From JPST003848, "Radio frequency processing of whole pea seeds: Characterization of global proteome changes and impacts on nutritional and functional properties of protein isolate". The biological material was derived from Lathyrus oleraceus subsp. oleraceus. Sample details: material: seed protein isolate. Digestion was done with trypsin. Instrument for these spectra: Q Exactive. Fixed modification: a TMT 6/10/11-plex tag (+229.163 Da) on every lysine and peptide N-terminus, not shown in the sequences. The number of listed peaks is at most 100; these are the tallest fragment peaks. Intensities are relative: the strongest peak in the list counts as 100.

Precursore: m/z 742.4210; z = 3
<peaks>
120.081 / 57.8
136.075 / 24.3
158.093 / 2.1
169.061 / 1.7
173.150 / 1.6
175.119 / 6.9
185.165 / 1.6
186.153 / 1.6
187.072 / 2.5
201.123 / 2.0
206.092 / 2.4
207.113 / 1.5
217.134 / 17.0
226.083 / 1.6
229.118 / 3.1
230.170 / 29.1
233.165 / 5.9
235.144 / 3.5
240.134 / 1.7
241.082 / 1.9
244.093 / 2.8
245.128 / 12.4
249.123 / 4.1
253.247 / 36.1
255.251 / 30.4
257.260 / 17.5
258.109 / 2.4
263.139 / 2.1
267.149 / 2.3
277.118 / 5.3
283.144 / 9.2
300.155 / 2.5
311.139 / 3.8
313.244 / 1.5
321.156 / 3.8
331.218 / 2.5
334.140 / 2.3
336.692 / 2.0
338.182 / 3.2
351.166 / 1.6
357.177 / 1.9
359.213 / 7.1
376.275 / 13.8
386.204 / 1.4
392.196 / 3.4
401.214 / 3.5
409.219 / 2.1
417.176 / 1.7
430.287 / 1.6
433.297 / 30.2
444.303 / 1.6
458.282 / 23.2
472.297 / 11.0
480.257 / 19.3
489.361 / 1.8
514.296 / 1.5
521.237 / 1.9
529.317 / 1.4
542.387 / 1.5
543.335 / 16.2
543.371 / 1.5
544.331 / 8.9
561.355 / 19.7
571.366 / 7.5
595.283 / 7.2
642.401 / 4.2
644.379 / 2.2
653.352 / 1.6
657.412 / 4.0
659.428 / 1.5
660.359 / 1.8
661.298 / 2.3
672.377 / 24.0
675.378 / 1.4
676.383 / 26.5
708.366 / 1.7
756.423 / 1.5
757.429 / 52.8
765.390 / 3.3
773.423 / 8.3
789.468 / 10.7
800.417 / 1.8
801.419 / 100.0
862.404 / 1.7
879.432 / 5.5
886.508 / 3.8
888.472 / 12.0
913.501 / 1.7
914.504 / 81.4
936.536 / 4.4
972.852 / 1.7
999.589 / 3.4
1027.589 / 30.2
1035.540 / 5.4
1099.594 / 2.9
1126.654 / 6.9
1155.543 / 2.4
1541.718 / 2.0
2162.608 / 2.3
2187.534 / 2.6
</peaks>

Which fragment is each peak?
376.275: y1
433.297: y2
561.355: y3
676.383: y4
789.468: y5
936.536: y6
1099.594: y7
359.213: b1
472.297: b2
543.335: b3
672.377: b4
801.419: b5
914.504: b6
1027.589: b7
1126.654: b8
544.331: y3-NH3
331.218: a1
444.303: a2
644.379: a4
773.423: a5
886.508: a6
999.589: a7
201.123: int(ID-CO)
229.118: int(ID)
235.144: int(VY-CO)
244.093: int(DQ)
263.139: int(VY)
283.144: int(YF-CO)
311.139: int(YF)
357.177: int(IDQ)
120.081: immonium F
136.075: immonium Y
230.170: whole tag

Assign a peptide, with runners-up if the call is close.
ELAEELLVYFIDQGK
Estimated confidence: very strong

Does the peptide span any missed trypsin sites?
Missed cleavages: none.

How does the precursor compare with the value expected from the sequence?
We calculate m/z 742.4205, so the error is +0.7 ppm.

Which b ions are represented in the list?
b1, b2, b3, b4, b5, b6, b7 and b8.

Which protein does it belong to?
Clathrin heavy chain (KIW84_021066, A0A9D4Y8V1, Pisum sativum), residues 1561 to 1575; it is shared, with other genes numbering 1.